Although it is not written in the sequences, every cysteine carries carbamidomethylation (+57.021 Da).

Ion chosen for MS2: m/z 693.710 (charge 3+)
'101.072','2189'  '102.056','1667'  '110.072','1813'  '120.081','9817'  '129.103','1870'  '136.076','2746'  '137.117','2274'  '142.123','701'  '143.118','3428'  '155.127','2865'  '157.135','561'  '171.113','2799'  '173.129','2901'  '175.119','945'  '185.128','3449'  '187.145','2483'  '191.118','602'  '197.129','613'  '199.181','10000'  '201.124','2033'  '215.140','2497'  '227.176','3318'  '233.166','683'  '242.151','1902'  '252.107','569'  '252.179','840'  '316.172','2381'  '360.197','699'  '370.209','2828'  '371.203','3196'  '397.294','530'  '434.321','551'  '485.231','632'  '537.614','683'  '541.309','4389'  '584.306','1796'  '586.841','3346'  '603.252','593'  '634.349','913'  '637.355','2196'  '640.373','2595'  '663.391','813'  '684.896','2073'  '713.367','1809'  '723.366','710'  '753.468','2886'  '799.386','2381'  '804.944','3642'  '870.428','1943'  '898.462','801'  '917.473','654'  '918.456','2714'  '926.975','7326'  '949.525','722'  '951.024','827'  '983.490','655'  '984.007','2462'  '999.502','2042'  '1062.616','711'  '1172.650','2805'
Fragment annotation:
y1: 185.13
y3: 370.21
y4: 485.23
y5: 584.31
y7: 799.39
y8: 870.43
y14++: 804.94
y16++: 926.98
b2: 227.18
b8: 949.53
b9: 1062.62
y9-H2O: 999.50
y16-NH3++: 918.46
a2: 199.18
internal-TV-CO: 173.13
internal-TV: 201.12
internal-QI: 242.15
immonium Q: 101.07
immonium E: 102.06
immonium F: 120.08
Proposed peptides: {"IIEDLR(+10)AQIFANTVDNAR(+10)": "very strong"}
Monoisotopic mass: 2078.1023 Da
Explained intensity: 49%
Cleavages seen: 10 of 17
Observed mass: 2078.108 Da
Residues the ladder does not order: E3-D4, L5-Q8, N12-T13, N16-A17

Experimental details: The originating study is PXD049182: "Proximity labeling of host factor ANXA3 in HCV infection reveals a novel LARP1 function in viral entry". The sample: organism: Homo sapiens; hepatitis C virus; strain: Huh7.5; material: cell lysate streptavidin pull-down; extract: biotinylated proteins, streptavidin enrichment, in-gel trypsin digest. Digestion enzyme: trypsin. Peptides were fragmented with HCD and the spectra were recorded on Q Exactive.